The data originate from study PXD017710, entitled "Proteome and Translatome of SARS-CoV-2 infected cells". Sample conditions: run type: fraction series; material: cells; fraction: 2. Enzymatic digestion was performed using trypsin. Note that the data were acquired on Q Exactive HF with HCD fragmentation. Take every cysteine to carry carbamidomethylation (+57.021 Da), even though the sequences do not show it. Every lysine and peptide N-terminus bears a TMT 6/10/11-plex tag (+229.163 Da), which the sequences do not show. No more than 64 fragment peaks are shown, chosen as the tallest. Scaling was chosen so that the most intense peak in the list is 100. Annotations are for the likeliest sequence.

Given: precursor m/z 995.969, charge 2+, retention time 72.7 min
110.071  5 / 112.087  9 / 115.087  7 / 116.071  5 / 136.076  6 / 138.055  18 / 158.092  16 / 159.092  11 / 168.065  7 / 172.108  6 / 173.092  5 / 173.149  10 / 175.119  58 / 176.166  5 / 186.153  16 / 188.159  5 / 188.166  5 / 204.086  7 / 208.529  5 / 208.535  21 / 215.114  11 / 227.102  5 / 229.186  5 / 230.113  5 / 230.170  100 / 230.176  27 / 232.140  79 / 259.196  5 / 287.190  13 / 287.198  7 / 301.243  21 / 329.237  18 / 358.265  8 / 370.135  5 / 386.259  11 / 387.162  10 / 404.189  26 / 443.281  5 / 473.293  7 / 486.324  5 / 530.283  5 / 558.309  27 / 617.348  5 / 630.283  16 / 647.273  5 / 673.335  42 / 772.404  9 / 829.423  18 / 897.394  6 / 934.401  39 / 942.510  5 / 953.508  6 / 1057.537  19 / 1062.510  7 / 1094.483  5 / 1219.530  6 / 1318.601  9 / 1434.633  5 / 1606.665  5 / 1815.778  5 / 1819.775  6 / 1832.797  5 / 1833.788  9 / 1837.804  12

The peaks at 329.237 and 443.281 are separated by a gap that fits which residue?
They sit 114.044 apart, and that matches asparagine (N) (residue mass 114.043).

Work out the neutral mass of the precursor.
Multiplying (m/z − 1.00728) by 2 gives a neutral mass of 1989.923 Da.

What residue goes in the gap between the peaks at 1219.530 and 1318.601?
Subtraction gives 99.071, which matches the residue mass of valine (V) (99.068).

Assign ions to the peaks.
- 230.17: intact tag
- 175.12: y1
- 673.34: b4
- 934.40: y7
- 558.31: b3
- 404.19: y3
- 301.24: a1
- 1057.54: b8
- 329.24: b1
- 829.42: b6
- 158.09: y1-NH3
- 159.09: imm W
- 387.16: y3-NH3
- 772.40: b5
- 112.09: imm R-NH3
- 1318.60: y11
- 1219.53: y10
- 443.28: b2
- 942.51: b7
- 647.27: y5

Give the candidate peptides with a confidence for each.
* VNDDVGIDWTNENDR, firm

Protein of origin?
cGMP-inhibited 3',5'-cyclic phosphodiesterase 3A (PDE3A, Q14432), residues 924 to 938.

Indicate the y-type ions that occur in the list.
y1, y3, y5, y7, y10 and y11.